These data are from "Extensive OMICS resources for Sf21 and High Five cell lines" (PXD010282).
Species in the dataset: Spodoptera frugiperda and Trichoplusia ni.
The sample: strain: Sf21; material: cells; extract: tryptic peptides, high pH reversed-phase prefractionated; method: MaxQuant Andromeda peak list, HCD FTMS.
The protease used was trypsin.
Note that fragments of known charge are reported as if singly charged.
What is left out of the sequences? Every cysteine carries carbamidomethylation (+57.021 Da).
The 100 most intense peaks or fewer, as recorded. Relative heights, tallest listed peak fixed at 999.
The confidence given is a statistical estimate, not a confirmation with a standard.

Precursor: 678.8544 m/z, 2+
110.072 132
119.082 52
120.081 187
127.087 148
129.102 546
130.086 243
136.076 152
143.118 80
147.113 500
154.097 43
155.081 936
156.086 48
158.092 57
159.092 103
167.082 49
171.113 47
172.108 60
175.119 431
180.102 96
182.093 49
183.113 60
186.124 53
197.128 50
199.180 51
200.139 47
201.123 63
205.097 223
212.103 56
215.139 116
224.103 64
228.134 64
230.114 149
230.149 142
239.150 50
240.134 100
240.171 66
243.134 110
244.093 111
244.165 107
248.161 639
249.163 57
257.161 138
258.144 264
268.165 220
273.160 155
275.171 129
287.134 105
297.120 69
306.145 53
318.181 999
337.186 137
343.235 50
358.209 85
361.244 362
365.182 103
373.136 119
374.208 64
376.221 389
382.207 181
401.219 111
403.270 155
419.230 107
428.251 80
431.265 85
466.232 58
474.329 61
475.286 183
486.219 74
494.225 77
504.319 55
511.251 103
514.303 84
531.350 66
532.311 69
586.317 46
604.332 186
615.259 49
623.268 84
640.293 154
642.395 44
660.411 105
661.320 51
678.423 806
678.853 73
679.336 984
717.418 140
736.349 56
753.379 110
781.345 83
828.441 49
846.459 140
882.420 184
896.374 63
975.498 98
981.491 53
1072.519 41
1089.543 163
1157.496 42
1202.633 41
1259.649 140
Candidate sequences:
#1 PGLNEEIEVTQK 99%
Mods: none
Theoretical neutral mass: 1355.6933 Da
Error: +0.7 ppm
Intensity explained: 41%
Backbone bonds with an ion: 11 of 11
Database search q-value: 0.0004
Organism: Spodoptera frugiperda
Order not shown by the fragments: none
Ions assigned:
- y1, 147.113
- y2, 275.171
- y3, 376.221
- y4, 475.286
- y5, 604.332
- y6, 717.418
- y7, 846.459
- y8, 975.498
- y9, 1089.543
- y10, 1202.633
- y11, 1259.649
- b2, 155.081
- b3, 268.165
- b4, 382.207
- b5, 511.251
- b6, 640.293
- b7, 753.379
- b8, 882.420
- b9, 981.491
- y1-H2O, 129.102
- y1-NH3, 130.086
- y2-H2O, 257.161
- y2-NH3, 258.144
- y3-H2O, 358.209
- y5-H2O, 586.317
- y7-H2O, 828.441
- y9-NH3, 1072.519
- b4-NH3, 365.182
- b5-NH3, 494.225
- b6-NH3, 623.268
- b7-NH3, 736.349
- a2, 127.087
- a3, 240.171
- p^2, 678.853
- int. NEE, 373.136
- int. LNEE, 486.219
- b2 iso1, 156.086